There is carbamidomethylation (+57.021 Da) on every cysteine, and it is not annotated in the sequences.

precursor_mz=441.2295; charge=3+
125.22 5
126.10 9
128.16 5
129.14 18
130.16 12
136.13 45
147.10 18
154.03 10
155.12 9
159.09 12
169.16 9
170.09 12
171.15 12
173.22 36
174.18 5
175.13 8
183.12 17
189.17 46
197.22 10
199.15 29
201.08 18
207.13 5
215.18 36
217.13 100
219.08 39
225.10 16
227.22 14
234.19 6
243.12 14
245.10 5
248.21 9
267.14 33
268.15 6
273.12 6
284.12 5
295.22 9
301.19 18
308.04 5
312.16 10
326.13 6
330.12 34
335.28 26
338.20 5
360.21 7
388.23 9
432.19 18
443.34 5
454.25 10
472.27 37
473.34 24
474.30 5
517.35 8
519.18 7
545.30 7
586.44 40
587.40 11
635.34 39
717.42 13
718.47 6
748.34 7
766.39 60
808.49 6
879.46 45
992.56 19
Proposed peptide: LSELLMYHSTK
Est. probability: 0.99
Mods: none
Elemental formula: C59H96N14O18S
Monoisotopic mass: 1320.6748 Da
Precursor mass error: -6.1 ppm
Share of listed intensity explained: 40%
Bond coverage: 9 of 10
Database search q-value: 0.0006
Species: Prymnesium parvum
Observed mass: 1320.667 Da
Residues whose order the peaks leave open: L1-S2
Explained peaks:
129.14 → y1-18
136.13 → imm Y
147.10 → y1
173.22 → a2
183.12 → b2-18
201.08 → b2
248.21 → y2
312.16 → b3-18
330.12 → b3
335.28 → y3
443.34 → b4
454.25 → y4-18
472.27 → y4
635.34 → y5
748.34 → y6-18
766.39 → y6
879.46 → y7
992.56 → y8

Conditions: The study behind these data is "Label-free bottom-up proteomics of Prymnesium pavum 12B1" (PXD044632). The sample comes from Prymnesium parvum. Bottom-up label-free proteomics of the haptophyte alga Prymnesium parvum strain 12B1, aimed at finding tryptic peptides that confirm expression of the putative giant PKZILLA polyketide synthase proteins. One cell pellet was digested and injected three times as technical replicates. Sample details: strain: 12B1; material: lyophilized cell pellet; extract: tryptic peptides (urea/SDS lysate). The peptides result from digestion with trypsin. Instrument: Orbitrap Fusion, HCD. Fragment tolerance: 0.5 m/z.